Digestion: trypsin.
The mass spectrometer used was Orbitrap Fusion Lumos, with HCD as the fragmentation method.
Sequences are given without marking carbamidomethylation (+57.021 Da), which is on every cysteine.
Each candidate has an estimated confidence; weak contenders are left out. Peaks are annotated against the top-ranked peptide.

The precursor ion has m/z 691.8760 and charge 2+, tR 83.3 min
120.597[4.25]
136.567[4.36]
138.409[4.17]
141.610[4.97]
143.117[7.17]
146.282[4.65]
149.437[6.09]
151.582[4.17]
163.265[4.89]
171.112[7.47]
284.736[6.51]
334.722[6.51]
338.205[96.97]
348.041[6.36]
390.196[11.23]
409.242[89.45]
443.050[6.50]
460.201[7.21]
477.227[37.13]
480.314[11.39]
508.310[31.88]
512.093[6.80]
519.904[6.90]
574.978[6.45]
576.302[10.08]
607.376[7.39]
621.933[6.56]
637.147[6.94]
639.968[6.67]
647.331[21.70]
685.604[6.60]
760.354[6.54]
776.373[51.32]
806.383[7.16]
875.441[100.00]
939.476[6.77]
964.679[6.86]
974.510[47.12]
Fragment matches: 143.117 int AV-CO | 171.112 int AV | 338.205 b3 | 390.196 y3 | 409.242 b4 | 460.201 y4-NH3 | 477.227 y4 | 480.314 a5 | 508.310 b5 | 607.376 b6 | 647.331 y6 | 776.373 y7 | 875.441 y8 | 974.510 y9
Sequence: (pyro)-EILAVVEAVSNEK
Assignment confidence: likely
Other candidates: none
Neutral mass: 1381.737 Da